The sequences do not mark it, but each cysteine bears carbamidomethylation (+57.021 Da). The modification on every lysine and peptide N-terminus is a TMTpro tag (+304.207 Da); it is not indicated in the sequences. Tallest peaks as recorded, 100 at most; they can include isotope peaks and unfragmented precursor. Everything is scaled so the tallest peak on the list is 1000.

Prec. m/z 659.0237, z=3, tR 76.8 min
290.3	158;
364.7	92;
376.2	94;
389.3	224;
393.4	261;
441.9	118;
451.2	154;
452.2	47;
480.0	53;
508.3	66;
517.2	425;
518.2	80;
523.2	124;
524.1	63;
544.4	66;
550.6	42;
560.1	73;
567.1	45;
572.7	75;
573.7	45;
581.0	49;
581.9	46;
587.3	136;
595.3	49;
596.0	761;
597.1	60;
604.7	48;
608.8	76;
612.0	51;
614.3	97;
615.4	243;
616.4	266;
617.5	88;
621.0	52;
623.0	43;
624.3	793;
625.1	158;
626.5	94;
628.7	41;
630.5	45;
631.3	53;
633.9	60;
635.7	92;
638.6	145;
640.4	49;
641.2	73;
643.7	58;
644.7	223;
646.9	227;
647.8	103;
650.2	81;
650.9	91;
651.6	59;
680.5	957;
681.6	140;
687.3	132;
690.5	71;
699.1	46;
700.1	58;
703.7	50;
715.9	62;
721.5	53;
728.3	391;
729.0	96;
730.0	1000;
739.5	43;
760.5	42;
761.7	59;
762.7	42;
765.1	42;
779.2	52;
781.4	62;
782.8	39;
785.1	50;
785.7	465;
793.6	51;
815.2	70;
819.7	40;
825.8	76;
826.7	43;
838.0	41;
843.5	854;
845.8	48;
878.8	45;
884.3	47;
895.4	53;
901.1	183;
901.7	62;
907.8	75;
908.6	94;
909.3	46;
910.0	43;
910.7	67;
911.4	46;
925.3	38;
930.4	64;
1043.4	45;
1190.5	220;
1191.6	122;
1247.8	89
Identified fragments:
y2 +DR	290.3
y3 +V	389.3
y4 +Q	517.2
y5 +V	616.4
y6 +A	687.3
y8 +S[Formyl]Q	930.4
y10 +PY	1190.5
y10^2+	596.0
y11 +G	1247.8
y11^2+	624.3
b1 +A	376.2
b3 +PA	544.4
b4 +A	615.4
b5 +I	728.3
b6 +G	785.7
b6^2+	393.4
b7^2+ +P	441.9
b8^2+ +Y	523.2
b10^2+ +S[Formyl]Q	644.7
b11^2+ +A	680.5
b12^2+ +V	730.0
b14^2+ +QV	843.5
b15^2+ +D	901.1
y4 isotope	518.2
y5 isotope	617.5
y10 isotope	1191.6
Interpretation: APAAIGPYS[Formyl]QAVQVDR
ID confidence: 90%
Modifications: formylation on S9; Molecular formula: C81[13C]7H140N22[15N]2O27; Matched intensity: 63%; Protein: 2-iminobutanoate/2-iminopropanoate deaminase (Rida, P52760); Location: 14-29; Protein's organism: Mus musculus

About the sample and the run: Taxonomy: Mus musculus. enzyme=trypsin. Instrument = Orbitrap Eclipse; fragmentation = CID. MS2 resolution: low (0.5 m/z tolerance).